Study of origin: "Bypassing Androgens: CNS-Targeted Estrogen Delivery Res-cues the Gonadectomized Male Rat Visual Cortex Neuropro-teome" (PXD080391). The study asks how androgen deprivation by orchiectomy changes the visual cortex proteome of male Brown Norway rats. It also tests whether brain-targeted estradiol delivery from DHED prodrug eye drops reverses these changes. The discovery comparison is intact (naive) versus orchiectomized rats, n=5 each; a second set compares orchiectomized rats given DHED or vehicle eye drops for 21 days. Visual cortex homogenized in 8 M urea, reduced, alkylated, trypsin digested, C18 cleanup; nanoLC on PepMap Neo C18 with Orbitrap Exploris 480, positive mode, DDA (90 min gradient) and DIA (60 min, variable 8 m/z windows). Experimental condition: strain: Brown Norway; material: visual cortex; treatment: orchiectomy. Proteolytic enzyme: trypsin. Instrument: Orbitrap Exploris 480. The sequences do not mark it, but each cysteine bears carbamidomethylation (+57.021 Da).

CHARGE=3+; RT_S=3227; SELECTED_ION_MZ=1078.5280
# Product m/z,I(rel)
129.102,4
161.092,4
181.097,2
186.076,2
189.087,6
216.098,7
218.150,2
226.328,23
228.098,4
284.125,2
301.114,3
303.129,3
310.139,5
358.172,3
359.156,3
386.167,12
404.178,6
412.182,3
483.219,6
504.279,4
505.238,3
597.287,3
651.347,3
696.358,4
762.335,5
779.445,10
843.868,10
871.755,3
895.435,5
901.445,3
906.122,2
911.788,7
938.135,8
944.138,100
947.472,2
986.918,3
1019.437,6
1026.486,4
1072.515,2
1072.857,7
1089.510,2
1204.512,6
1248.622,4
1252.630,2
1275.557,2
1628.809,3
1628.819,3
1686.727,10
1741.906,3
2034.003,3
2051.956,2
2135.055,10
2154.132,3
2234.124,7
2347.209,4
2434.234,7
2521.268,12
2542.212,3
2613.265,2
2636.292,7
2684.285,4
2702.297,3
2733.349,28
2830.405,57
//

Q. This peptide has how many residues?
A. It has 30 residues.

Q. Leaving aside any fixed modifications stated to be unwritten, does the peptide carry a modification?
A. None.

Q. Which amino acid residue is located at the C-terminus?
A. The residue is lysine (K).

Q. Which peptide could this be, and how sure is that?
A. STGGTPPDSSLVTYELHSRPEQDKFSQAAK
Assignment confidence: secure, 99%
Not ruled out: none found

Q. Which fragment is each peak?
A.
ion	m/z
y(25)	2830.405
y(24)	2733.349
b(5)-H2O	386.167
y(22)	2521.268
y(7)	779.445
y(18)	2135.055
y(23)	2636.292
y(21)	2434.234
y(19)	2234.124
precursor-NH3+++	1072.857
internal SQ	216.098
b(2)	189.087
b(5)	404.178
b(6)-H2O	483.219
internal PPD	310.139
y(1)-H2O	129.102
y(20)	2347.209
a(2)	161.092
b(3)-H2O	228.098
y(11)	1248.622
y(5)	504.279
internal SQAA	358.172
y(6)	651.347
y(15)	1741.906
y(17)	2034.003
b(4)	303.129
internal PPDSSL	597.287
y(14)	1628.819
y(22)-NH3++	1252.630
y(2)	218.150

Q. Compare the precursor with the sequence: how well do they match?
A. Since the calculated m/z is 1078.5285, the error works out to -0.5 ppm.

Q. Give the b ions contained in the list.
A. b2, b4 and b5.

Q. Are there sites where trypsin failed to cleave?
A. The count is 1, after K24.

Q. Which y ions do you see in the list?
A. y2, y5, y6, y7, y11, y14, y15, y17, y18, y19, y20, y21, y22, y23, y24 and y25.